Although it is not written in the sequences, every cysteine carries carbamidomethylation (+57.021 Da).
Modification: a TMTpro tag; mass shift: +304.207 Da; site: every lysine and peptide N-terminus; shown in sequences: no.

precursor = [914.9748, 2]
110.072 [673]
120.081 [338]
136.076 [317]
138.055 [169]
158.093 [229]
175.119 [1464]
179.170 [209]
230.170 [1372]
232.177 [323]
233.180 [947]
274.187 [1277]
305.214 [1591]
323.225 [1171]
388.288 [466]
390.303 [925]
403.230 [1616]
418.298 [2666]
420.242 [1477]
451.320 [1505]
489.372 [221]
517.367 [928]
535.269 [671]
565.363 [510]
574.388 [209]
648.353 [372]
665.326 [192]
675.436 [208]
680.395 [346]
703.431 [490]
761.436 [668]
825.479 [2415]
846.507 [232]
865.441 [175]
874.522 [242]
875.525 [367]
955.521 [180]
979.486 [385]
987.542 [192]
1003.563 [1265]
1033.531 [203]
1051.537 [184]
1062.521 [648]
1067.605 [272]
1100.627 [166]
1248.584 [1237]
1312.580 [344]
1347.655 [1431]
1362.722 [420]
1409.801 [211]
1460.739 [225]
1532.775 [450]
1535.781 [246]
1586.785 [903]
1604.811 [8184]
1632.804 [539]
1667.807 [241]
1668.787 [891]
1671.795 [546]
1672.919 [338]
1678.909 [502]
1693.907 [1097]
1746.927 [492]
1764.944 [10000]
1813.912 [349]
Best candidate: LVGEM[Oxidation]NSLFDEVR
Match probability: 99%
Also possible: none
Mods: oxidation on M5; Theoretical neutral mass: 1827.9361 Da; Explained intensity: 30%; Source protein: Syntaxin-18 (STX18, A0A9F2R6E5); Residues: 161-173; Measured neutral mass: 1827.935 Da; Residues the ladder does not order: F9-D10
Interpreted peaks: 120.081 = imm F; 158.093 = y1-NH3; 175.119 = y1; 274.187 = y2; 305.214 = intact tag; 390.303 = a1; 403.230 = y3; 418.298 = b1; 489.372 = a2; 517.367 = b2; 574.388 = b3; 665.326 = y5; 675.436 = a4; 703.431 = b4; 865.441 = y7; 979.486 = y8; 987.542 = b7-CH4SO; 1033.531 = b7-H2O; 1051.537 = b7; 1062.521 = y9-CH4SO; 1100.627 = b8-CH4SO; 1248.584 = y11-CH4SO; 1312.580 = y11; 1347.655 = y12-CH4SO; 1362.722 = b10-CH4SO

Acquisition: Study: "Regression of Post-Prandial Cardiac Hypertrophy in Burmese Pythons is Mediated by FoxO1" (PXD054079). The specimen is from Python bivittatus. Sample conditions: material: heart ventricle tissue; mixed: pooled feeding timepoints (TMT multiplex). Cleaved with trypsin. The instrument in this experiment was Q Exactive HF-X. Fragment m/z values are singly charged equivalents where a charge could be assigned, and as recorded otherwise.